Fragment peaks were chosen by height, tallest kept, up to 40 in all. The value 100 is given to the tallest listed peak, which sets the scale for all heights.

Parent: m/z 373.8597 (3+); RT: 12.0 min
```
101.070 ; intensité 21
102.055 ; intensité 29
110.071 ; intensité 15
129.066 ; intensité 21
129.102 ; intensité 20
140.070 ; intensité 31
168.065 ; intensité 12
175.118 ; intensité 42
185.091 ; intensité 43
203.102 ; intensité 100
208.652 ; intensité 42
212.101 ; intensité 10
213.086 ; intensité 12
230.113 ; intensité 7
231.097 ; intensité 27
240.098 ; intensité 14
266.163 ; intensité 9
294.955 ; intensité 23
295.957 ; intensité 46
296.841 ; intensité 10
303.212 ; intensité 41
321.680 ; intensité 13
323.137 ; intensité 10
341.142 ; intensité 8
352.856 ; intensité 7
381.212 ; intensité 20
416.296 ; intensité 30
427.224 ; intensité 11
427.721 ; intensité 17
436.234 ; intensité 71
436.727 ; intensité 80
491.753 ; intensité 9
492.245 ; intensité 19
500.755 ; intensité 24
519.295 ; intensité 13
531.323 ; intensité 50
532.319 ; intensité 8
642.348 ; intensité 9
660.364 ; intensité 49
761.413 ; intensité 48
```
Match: TEQTEDLKR
Probability correct: 99%
Other possibilities: none found
PTMs: none | Formula: C45H78N14O19 | Error: +0.4 ppm | Share of listed intensity explained: 68% | Cleavages seen: 7 of 8 | Neutral mass: 1118.557 Da | Residues the ladder does not order: T1-E2
Annotation: 101.070 -> imm Q, 102.055 -> imm E, 175.118 -> y1, 203.102 -> a2, 208.652 -> y3++, 212.101 -> int. QT-H2O, 213.086 -> b2-H2O, 230.113 -> int. QT, 231.097 -> b2, 266.163 -> y4++, 303.212 -> y2, 321.680 -> y5-H2O++, 341.142 -> b3-H2O, 381.212 -> y6++, 416.296 -> y3, 436.234 -> y7-H2O++, 436.727 -> y7-NH3++, 500.755 -> y8-H2O++, 531.323 -> y4, 660.364 -> y5, 761.413 -> y6

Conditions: This sample is of Homo sapiens origin. enzyme=trypsin. Ions fragmented via HCD.